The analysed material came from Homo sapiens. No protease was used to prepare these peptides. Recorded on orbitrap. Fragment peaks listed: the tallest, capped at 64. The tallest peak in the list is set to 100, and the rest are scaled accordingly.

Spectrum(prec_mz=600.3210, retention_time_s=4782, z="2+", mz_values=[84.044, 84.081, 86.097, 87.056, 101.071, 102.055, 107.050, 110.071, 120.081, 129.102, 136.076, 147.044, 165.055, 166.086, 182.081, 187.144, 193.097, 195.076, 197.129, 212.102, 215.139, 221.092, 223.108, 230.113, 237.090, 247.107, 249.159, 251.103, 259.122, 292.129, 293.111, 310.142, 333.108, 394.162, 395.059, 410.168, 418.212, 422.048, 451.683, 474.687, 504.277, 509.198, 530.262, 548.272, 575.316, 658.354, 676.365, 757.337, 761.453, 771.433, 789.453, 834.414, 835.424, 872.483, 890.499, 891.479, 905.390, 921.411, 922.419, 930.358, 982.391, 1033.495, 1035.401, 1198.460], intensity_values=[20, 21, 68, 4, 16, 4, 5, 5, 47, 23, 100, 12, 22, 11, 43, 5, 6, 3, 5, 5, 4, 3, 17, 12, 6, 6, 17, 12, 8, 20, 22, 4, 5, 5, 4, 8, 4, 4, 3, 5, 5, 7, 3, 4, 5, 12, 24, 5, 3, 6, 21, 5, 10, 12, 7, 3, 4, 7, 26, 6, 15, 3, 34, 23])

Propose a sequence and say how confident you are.
KLFDATLTQY
Probability: 0.99
Competing matches: none in contention

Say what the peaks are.
imm Q-NH3 = 84.044, imm K-NH3 = 84.081, imm L/I = 86.097, imm Q = 101.071, imm F = 120.081, imm Y = 136.076, y1 = 182.081, int(TL-CO) = 187.144, int(TL-H2O) = 197.129, int(TQ-H2O) = 212.102, int(TL) = 215.139, int(TQ) = 230.113, y2-H2O = 292.129, y2-NH3 = 293.111, y2 = 310.142, y3-NH3 = 394.162, b4 = 504.277, b5 = 575.316, b6-H2O = 658.354, b6 = 676.365, a7 = 761.453, b7-H2O = 771.433, b7 = 789.453, b8-H2O = 872.483, b8 = 890.499

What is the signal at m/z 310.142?
m/z: 310.142 | Ion: y2 | Description: the last 2 residues (QY), charge 1+

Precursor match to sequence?
Error in ppm: +3.4 (calculated m/z 600.3190).

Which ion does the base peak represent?
Identity of m/z 136.076: imm Y - the immonium ion of tyrosine.